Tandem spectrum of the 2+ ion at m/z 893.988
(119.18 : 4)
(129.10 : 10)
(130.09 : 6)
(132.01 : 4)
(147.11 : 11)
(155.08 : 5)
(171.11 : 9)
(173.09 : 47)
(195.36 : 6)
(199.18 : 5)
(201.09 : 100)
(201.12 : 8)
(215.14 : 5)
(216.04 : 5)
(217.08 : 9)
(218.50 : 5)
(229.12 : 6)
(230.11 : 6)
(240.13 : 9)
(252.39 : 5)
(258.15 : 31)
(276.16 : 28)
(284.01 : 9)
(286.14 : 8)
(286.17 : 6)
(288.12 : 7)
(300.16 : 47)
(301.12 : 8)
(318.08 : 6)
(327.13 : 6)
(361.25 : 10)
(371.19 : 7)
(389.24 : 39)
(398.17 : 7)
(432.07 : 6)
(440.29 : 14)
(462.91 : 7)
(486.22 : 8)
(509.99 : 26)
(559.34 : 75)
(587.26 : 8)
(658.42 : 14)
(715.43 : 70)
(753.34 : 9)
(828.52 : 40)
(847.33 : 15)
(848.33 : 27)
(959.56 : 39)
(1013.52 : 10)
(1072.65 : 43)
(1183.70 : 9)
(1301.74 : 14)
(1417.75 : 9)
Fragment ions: y1 147.11, y2 276.16, y3 389.24, y5 559.34, y6 658.42, y7 715.43, y8 828.52, y9 959.56, y10 1072.65, y12 1301.74, b2 201.09, b3 300.16, b5 486.22, y1-H2O 129.10, y1-NH3 130.09, y2-H2O 258.15, a2 173.09, internal VA 171.11, internal EV-CO 201.12, internal DT 217.08, internal EV 229.12, internal TQ 230.11, internal VAD 286.14, internal ADT 288.12
Possible identities:
1) AEVADTQLMLGVGLIEK (prob. 0.99)
Chemical formula: C78H135N19O26S
Matched intensity: 73%
Source protein: DENN domain-containing protein 10 (DENND10, Q8TCE6)
Organism: Homo sapiens

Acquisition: Sample species: Homo sapiens. Frag. method: HCD.